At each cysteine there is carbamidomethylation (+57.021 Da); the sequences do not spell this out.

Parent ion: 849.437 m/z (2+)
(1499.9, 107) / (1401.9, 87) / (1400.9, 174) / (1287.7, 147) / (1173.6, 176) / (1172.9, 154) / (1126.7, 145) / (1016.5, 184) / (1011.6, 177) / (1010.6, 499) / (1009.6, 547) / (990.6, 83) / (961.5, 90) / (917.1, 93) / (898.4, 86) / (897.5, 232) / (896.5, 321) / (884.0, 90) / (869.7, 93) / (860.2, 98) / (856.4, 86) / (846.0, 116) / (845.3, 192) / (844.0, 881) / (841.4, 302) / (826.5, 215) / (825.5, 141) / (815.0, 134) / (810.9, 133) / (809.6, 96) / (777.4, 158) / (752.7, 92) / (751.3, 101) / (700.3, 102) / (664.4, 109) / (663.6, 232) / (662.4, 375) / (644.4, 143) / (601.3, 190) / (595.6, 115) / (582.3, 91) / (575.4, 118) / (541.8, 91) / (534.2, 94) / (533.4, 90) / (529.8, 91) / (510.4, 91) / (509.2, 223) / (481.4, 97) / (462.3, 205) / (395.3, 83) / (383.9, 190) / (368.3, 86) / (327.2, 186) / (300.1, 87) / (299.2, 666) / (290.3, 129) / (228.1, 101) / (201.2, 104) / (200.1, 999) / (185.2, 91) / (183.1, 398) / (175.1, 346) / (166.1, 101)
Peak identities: y1 (175.1), y2 (290.3), y4 (575.4), y5 (662.4), y6 (825.5), y7 (896.5), y8 (1009.6), y9 (1172.9), b2 (200.1), b3 (299.2), b2-NH3 (183.1), b4-NH3 (395.3), b5-NH3 (509.2), b8-NH3 (856.4), precursor-NH3++ (841.4), y7 isotope (897.5)
Best candidate: AQVLNYLAYSWVDR, high, 99%
Mods: none
Explained intensity: 42%
Cleavages seen: 10 of 13
Order not shown by the fragments: A1-Q2, L4-N5, W11-V12

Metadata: organism=Methylorubrum extorquens PA1. Sample conditions: strain: PA1; material: bacterial cells; setting: in planta (Arabidopsis thaliana phyllosphere). The protease here was trypsin. MS/MS on Orbitrap Fusion, fragmentation by HCD. MS2 resolution: low (0.5 m/z tolerance).